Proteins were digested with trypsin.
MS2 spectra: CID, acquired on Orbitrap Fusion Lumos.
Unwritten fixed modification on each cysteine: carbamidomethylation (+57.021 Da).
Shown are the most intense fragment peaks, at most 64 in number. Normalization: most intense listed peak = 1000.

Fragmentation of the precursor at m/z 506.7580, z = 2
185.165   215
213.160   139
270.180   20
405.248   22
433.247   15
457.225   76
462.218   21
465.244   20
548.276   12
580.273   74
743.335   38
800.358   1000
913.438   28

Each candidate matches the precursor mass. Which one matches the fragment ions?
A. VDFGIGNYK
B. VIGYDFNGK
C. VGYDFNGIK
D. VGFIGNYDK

Answer: B
Count the b and y ions that match: 2 for A, 10 for B, 2 for C and 2 for D.

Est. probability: 0.99
Fragment ions:
465.244,y4
580.273,y5 +D
743.335,y6 +Y
800.358,y7 +G
913.438,y8 +I
457.225,y8^2
213.160,b2 +VI
270.180,b3 +G
433.247,b4 +Y
548.276,b5 +D
185.165,a2
405.248,a4